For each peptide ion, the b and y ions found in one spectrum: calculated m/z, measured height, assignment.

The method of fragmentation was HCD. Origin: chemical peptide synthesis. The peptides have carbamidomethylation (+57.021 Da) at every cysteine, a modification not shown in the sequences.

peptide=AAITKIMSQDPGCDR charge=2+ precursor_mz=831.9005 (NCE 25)
<pre>
175.119 / 0.11 "y1"
357.213 / 0.17 "b4"
485.308 / 0.09 "b5"
598.392 / 0.28 "b6"
604.251 / 1.00 "y5"
653.798 / 0.16 "y11++"
704.321 / 0.19 "y12++"
719.278 / 0.12 "y6"
729.433 / 0.14 "b7"
760.863 / 0.07 "y13++"
796.382 / 0.06 "y14++"
847.336 / 0.07 "y7"
934.368 / 0.25 "y8"
944.523 / 0.10 "b9"
1059.550 / 0.72 "b10"
1065.409 / 0.42 "y9"
1178.493 / 0.37 "y10"
1306.588 / 0.09 "y11"
1407.635 / 0.07 "y12"
</pre>

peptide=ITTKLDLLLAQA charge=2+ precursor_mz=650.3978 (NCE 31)
<pre>
215.139 / 0.11 "b2"
218.114 / 0.49 "y2"
289.151 / 0.27 "y3"
393.242 / 0.03 "b7++"
402.235 / 0.05 "y4"
444.282 / 0.03 "b4"
449.784 / 0.14 "b8++"
506.326 / 0.14 "b9++"
541.845 / 0.06 "b10++"
557.366 / 0.07 "b5"
628.403 / 0.04 "y6"
672.393 / 0.11 "b6"
785.477 / 0.36 "b7"
856.514 / 0.06 "y8"
898.561 / 1.00 "b8"
984.609 / 0.02 "y9"
1011.645 / 0.38 "b9"
1082.682 / 0.27 "b10"
1085.656 / 0.06 "y10"
</pre>

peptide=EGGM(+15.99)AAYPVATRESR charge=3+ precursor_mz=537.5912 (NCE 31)
<pre>
175.119 / 0.02 "y1"
187.071 / 0.02 "b2"
244.093 / 0.03 "b3"
262.151 / 0.15 "y2"
360.193 / 0.03 "y6++"
391.128 / 0.02 "b4"
409.728 / 0.01 "y7++"
458.254 / 0.66 "y8++"
539.786 / 0.79 "y9++"
575.304 / 0.98 "y10++"
610.823 / 1.00 "y11++"
684.340 / 0.04 "y12++"
712.851 / 0.04 "y13++"
741.362 / 0.04 "y14++"
915.501 / 0.01 "y8"
</pre>

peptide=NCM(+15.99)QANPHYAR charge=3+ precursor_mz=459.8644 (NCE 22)
<pre>
175.119 / 0.02 "y1"
246.156 / 0.03 "y2"
273.643 / 0.05 "y4++"
275.081 / 0.33 "b2"
322.169 / 0.37 "y5++"
379.191 / 0.24 "y6++"
409.219 / 0.11 "y3"
414.709 / 0.30 "y7++"
422.116 / 0.07 "b3"
478.738 / 0.33 "y8++"
485.187 / 0.02 "b8++"
546.278 / 0.04 "y4"
550.175 / 0.06 "b4"
552.256 / 1.00 "y9++"
621.212 / 0.07 "b5"
632.271 / 0.17 "y10++"
643.331 / 0.19 "y5"
735.255 / 0.05 "b6"
757.374 / 0.06 "y6"
828.411 / 0.03 "y7"
956.470 / 0.01 "y8"
</pre>

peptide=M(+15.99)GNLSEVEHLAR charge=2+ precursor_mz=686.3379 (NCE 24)
<pre>
175.119 / 0.14 "y1"
205.064 / 0.32 "b2"
246.156 / 0.20 "y2"
319.107 / 0.40 "b3"
359.240 / 0.16 "y3"
432.191 / 0.30 "b4"
470.746 / 0.03 "y8++"
496.299 / 0.29 "y4"
519.223 / 0.09 "b5"
527.288 / 0.06 "y9++"
584.309 / 0.18 "y10++"
612.820 / 0.07 "y11++"
625.342 / 0.34 "y5"
648.266 / 0.08 "b6"
724.410 / 0.34 "y6"
747.334 / 0.06 "b7"
853.453 / 0.37 "y7"
876.377 / 0.06 "b8"
940.485 / 1.00 "y8"
1013.436 / 0.09 "b9"
1053.569 / 0.32 "y9"
1126.520 / 0.11 "b10"
1167.612 / 0.07 "y10"
1197.557 / 0.07 "b11"
1224.633 / 0.06 "y11"
</pre>

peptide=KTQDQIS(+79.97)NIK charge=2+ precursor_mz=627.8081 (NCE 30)
<pre>
147.113 / 1.00 "y1"
230.150 / 0.22 "b2"
260.197 / 0.18 "y2"
358.208 / 0.13 "b3"
374.240 / 0.16 "y3"
473.235 / 0.80 "b4"
541.238 / 0.22 "y4"
601.294 / 0.13 "b5"
714.378 / 0.29 "b6"
1126.514 / 0.42 "y9"
</pre>

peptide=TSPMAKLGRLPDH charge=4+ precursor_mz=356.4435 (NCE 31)
<pre>
156.077 / 1.00 "y1"
189.087 / 0.15 "b2"
271.104 / 0.05 "y2"
336.198 / 0.04 "y9+++"
347.685 / 0.12 "y6++"
368.156 / 0.09 "y3"
379.878 / 0.07 "y10+++"
404.227 / 0.21 "y7++"
412.229 / 0.55 "y11+++"
441.240 / 0.06 "y12+++"
468.275 / 0.22 "y8++"
481.241 / 0.04 "y4"
503.793 / 0.40 "y9++"
569.313 / 0.34 "y10++"
694.363 / 0.27 "y6"
807.447 / 0.33 "y7"
935.542 / 0.04 "y8"
1006.579 / 0.04 "y9"
</pre>

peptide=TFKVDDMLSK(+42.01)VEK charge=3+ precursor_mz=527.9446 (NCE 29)
<pre>
147.113 / 0.06 "y1"
249.123 / 0.04 "b2"
276.155 / 0.06 "y2"
316.684 / 0.09 "y5++"
353.674 / 0.05 "b6++"
373.226 / 0.10 "y6++"
375.224 / 0.11 "y3"
419.194 / 0.02 "b7++"
476.287 / 0.02 "b4"
545.329 / 0.14 "y4"
591.314 / 0.04 "b5"
632.361 / 1.00 "y5"
667.355 / 0.11 "y11++"
706.341 / 0.33 "b6"
740.889 / 0.05 "y12++"
745.445 / 0.38 "y6"
837.381 / 0.44 "b7"
876.486 / 0.03 "y7"
950.465 / 0.03 "b8"
1106.540 / 0.01 "y9"
</pre>

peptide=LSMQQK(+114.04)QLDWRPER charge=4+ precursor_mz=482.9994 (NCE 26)
<pre>
175.119 / 0.03 "y1"
201.123 / 0.13 "b2"
372.201 / 0.90 "y5++"
401.214 / 0.03 "y3"
415.713 / 0.02 "b6++"
429.714 / 0.14 "y6++"
447.906 / 0.05 "y9+++"
460.222 / 0.03 "b4"
479.742 / 0.01 "b7++"
486.257 / 0.27 "y7++"
490.592 / 0.03 "y10+++"
533.278 / 0.11 "y11+++"
550.286 / 0.40 "y8++"
576.958 / 0.53 "y12+++"
588.281 / 0.05 "b5"
593.798 / 0.04 "b9++"
605.969 / 1.00 "y13+++"
671.355 / 0.18 "y9++"
735.384 / 0.29 "y10++"
743.395 / 0.03 "y5"
799.413 / 0.18 "y11++"
830.419 / 0.01 "b6"
</pre>

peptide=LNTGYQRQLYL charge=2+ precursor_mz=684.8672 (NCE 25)
<pre>
132.102 / 0.08 "y1"
228.134 / 0.41 "b2"
295.165 / 0.83 "y2"
329.182 / 0.10 "b3"
386.203 / 0.04 "b4"
481.246 / 0.23 "b8++"
536.308 / 0.06 "y4"
537.788 / 0.46 "b9++"
571.304 / 0.15 "y9++"
619.320 / 0.49 "b10++"
692.409 / 0.18 "y5"
820.468 / 0.26 "y6"
833.426 / 0.13 "b7"
961.485 / 0.32 "b8"
983.531 / 0.16 "y7"
1040.552 / 0.39 "y8"
1074.569 / 1.00 "b9"
1141.600 / 0.56 "y9"
1237.632 / 0.08 "b10"
</pre>

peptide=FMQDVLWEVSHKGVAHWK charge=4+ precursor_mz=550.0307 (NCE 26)
<pre>
147.113 / 0.02 "y1"
279.116 / 0.09 "b2"
333.192 / 0.05 "y2"
383.549 / 0.02 "y10+++"
407.175 / 0.05 "b3"
470.251 / 0.01 "y3"
481.770 / 0.02 "y8++"
488.590 / 0.21 "y12+++"
522.202 / 0.12 "b4"
525.286 / 0.17 "y9++"
526.284 / 0.12 "y13+++"
574.820 / 0.34 "y10++"
597.649 / 0.07 "y15+++"
621.270 / 0.28 "b5"
639.341 / 0.62 "y11++"
640.336 / 0.40 "y16+++"
684.016 / 0.20 "y17+++"
684.337 / 0.16 "b17+++"
697.378 / 0.06 "y6"
732.381 / 1.00 "y12++"
734.354 / 0.13 "b6"
788.923 / 0.20 "y13++"
838.457 / 0.06 "y14++"
895.970 / 0.07 "y15++"
</pre>

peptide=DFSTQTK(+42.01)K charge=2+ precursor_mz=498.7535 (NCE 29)
<pre>
147.113 / 0.24 "y1"
263.103 / 0.26 "b2"
317.218 / 0.12 "y2"
350.135 / 0.03 "b3"
418.266 / 0.19 "y3"
441.240 / 0.02 "y7++"
546.325 / 0.16 "y4"
647.372 / 0.26 "y5"
734.404 / 1.00 "y6"
</pre>

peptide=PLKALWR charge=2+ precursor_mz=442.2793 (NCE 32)
<pre>
175.119 / 0.28 "y1"
211.144 / 0.17 "b2"
337.211 / 0.12 "y5++"
339.239 / 0.08 "b3"
361.198 / 0.04 "y2"
393.753 / 0.06 "y6++"
410.276 / 0.02 "b4"
474.282 / 0.14 "y3"
545.319 / 0.64 "y4"
673.414 / 1.00 "y5"
786.498 / 0.47 "y6"
</pre>

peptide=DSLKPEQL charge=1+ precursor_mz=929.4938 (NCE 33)
<pre>
132.102 / 0.01 "y1"
203.066 / 0.08 "b2"
260.160 / 0.34 "y2"
316.150 / 0.06 "b3"
389.203 / 0.05 "y3"
444.245 / 0.05 "b4"
486.256 / 1.00 "y4"
541.298 / 0.08 "b5"
614.351 / 0.20 "y5"
670.341 / 0.07 "b6"
727.435 / 0.02 "y6"
798.399 / 0.03 "b7"
814.467 / 0.03 "y7"
</pre>